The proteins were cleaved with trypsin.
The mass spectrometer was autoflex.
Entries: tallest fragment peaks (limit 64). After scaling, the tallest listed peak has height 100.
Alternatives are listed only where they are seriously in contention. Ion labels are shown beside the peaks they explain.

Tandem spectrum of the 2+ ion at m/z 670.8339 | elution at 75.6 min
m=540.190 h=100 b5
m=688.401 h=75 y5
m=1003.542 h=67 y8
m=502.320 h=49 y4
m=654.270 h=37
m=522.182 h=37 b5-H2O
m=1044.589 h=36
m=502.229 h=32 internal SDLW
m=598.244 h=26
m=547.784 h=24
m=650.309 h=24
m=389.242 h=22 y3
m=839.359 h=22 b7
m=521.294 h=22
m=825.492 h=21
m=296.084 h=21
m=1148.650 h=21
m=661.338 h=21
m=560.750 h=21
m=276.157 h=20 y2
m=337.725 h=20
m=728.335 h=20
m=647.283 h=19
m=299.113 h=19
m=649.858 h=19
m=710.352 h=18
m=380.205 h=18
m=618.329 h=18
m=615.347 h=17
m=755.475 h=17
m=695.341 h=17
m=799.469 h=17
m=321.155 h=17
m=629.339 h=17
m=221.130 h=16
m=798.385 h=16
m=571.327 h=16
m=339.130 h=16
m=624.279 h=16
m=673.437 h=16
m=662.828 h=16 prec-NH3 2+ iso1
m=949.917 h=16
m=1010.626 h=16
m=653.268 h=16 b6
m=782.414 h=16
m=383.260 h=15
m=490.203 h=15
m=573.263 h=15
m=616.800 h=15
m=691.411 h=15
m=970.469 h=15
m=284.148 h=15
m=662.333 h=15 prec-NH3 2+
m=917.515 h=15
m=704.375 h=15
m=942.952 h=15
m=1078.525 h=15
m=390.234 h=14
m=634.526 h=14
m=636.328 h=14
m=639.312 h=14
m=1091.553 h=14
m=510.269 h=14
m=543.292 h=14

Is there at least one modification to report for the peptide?
Yes: cyclisation to pyroglutamate on the N-terminus.

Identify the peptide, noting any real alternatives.
- [-17.0265]-QPESDLWLIEK, 0.99

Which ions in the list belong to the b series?
b5, b6 and b7.

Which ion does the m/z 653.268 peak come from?
The peak at m/z 653.268 comes from b6, that is, the first 6 residues (QPESDL), charge 1+.